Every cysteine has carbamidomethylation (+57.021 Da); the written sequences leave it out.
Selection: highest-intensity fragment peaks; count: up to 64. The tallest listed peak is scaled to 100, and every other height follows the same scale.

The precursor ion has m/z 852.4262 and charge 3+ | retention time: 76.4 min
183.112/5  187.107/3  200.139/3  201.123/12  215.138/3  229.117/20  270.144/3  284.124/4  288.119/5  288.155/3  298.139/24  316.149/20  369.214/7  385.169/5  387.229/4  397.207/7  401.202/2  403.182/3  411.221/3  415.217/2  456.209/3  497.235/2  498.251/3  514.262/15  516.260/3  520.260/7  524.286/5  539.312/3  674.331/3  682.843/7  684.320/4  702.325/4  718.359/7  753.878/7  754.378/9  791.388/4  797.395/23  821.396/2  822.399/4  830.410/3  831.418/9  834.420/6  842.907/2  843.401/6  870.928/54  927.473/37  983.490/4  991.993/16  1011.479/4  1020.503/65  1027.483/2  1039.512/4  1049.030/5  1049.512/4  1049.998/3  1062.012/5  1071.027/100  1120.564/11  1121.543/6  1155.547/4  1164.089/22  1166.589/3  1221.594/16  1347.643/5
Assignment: IDSVTGEIFSAAPLDRETESVYR
Posterior probability: 99%
Other possibilities: none
Modifications: none
Mass error: +0.6 ppm
Bond coverage: 15 of 22
Precursor neutral mass: 2554.257 Da
Assigned peaks:
183.112/5[?]  187.107/3[int SV]  200.139/3[?]  201.123/12[a2]  215.138/3[?]  229.117/20[b2]  270.144/3[?]  284.124/4[?]  288.119/5[int TGE]  288.155/3[a3]  298.139/24[b3-H2O]  316.149/20[b3]  369.214/7[?]  385.169/5[?]  387.229/4[?]  397.207/7[b4-H2O]  401.202/2[int TGEI]  403.182/3[int DSVT]  411.221/3[?]  415.217/2[b4]  456.209/3[?]  497.235/2[?]  498.251/3[b5-H2O]  514.262/15[int LDRE]  516.260/3[b5]  520.260/7[y8^2]  524.286/5[y4]  539.312/3[?]  674.331/3[y11-NH3^2]  682.843/7[y11^2]  684.320/4[b7-H2O]  702.325/4[b7]  718.359/7[y12^2]  753.878/7[y13^2]  754.378/9[y6]  791.388/4[?]  797.395/23[y14^2]  821.396/2[?]  822.399/4[?]  830.410/3[?]  831.418/9[?]  834.420/6[?]  842.907/2[?]  843.401/6[?]  870.928/54[y15^2]  927.473/37[y16^2]  983.490/4[?]  991.993/16[y17^2]  1011.479/4[?]  1020.503/65[y18^2]  1027.483/2[?]  1039.512/4[y8]  1049.030/5[?]  1049.512/4[b10]  1049.998/3[?]  1062.012/5[y19-H2O^2]  1071.027/100[y19^2]  1120.564/11[?]  1121.543/6[?]  1155.547/4[?]  1164.089/22[?]  1166.589/3[?]  1221.594/16[y22^2]  1347.643/5[y11-NH3]

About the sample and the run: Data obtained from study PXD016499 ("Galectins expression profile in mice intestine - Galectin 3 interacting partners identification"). Species sampled: Mus musculus. Jejunum enterocyte lysates (Triton X-100/NP40); lactose-agarose pull-down with on-bead trypsin/LysC digestion, or Gal3-His Ni-NTA pull-down, SDS-PAGE band, in-gel digestion, StageTip desalting; nanoLC-MS/MS on Q Exactive HF-X or Orbitrap Fusion. Experimental condition: strain: C57BL/6; material: jejunum enterocytes. Protease used: trypsin. The experiment used HCD for fragmentation.